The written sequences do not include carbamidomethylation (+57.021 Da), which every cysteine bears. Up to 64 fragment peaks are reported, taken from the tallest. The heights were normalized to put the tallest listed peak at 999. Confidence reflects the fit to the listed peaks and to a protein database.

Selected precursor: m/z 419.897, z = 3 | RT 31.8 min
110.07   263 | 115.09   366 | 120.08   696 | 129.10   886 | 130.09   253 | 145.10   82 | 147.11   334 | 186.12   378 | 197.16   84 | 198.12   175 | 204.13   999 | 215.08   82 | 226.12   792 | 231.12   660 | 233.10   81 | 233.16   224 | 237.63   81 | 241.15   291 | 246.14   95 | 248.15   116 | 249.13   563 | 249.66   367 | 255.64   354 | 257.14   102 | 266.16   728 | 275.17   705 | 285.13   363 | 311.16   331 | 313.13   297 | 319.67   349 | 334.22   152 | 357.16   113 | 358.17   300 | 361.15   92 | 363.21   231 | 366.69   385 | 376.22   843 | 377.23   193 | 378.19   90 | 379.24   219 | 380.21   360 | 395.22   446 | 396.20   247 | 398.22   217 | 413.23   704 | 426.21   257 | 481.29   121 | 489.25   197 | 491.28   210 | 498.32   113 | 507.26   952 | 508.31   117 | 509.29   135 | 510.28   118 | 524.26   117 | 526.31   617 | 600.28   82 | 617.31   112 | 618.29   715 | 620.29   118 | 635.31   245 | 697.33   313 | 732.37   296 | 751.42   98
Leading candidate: KHFIPQMTAGK
Confidence in the match: 99%
Modified residues: none
Monoisotopic mass: 1256.6700 Da
Matched intensity: 68%
Source protein: Long-chain specific acyl-CoA dehydrogenase, mitochondrial (ACADL, P28330)
Location: 155-165
Taxon: Homo sapiens
Peak identities: 147.11 is y1, 204.13 is y2, 275.17 is y3, 376.22 is y4, 507.26 is y5, 635.31 is y6, 732.37 is y7, 366.69 is y7^2+, 266.16 is b2, 413.23 is b3, 526.31 is b4, 751.42 is b6, 129.10 is y1-18, 130.09 is y1-17, 186.12 is y2-18, 617.31 is y6-18, 618.29 is y6-17, 358.17 is y7-17^2+, 248.15 is b2-18, 249.13 is b2-17, 395.22 is b3-18, 396.20 is b3-17, 498.32 is a4, 198.12 is PQ-28 internal, 215.08 is MT-18 internal, 226.12 is PQ internal, 233.10 is MT internal, 257.14 is HF-28 internal, 285.13 is HF internal, 357.16 is PQM internal, 361.15 is QMT internal, 398.22 is HFI internal, 110.07 is immonium H, 120.08 is immonium F

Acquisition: The biological source of the sample is Homo sapiens. Dissociation method: HCD.